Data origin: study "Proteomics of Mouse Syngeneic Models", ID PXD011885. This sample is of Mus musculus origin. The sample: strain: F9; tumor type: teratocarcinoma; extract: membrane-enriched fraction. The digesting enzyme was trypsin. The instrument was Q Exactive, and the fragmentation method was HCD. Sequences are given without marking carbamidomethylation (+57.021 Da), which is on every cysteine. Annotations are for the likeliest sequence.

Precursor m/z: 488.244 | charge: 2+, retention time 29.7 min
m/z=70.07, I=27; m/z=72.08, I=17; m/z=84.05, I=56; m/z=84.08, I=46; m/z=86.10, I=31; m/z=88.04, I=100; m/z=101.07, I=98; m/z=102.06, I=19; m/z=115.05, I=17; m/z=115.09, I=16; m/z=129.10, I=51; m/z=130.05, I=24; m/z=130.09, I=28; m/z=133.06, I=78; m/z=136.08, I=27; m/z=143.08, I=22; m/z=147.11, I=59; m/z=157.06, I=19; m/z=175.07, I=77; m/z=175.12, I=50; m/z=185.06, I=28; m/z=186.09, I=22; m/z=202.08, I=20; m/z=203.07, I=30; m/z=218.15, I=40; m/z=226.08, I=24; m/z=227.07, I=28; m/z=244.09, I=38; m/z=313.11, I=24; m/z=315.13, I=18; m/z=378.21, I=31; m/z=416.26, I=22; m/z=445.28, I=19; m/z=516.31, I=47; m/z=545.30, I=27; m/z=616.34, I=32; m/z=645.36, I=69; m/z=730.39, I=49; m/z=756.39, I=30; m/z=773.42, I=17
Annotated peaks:
mz,ion
84.05,immonium E-H2O
84.08,immonium K-NH3
86.10,immonium L/I
88.04,a1
101.07,immonium Q
102.06,immonium E
129.10,y1-H2O
130.09,y1-NH3
147.11,y1
175.07,a2
185.06,b2-H2O
186.09,int(AN)
203.07,b2
218.15,y2
313.11,b3-H2O
315.13,int(EAN)
378.21,y7-H2O 2+
445.28,y4
516.31,y5
645.36,y6
756.39,y7-NH3
773.42,y7
Leading candidate: DSQEANLAK 0.99
Mods: none
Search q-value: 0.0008
From protein: Emopamil-binding protein-like (Ebpl, Q9D0P0)
Protein positions: 195-203
Measured neutral mass: 974.473 Da
Order taken from the database: D1-S2, N6-L7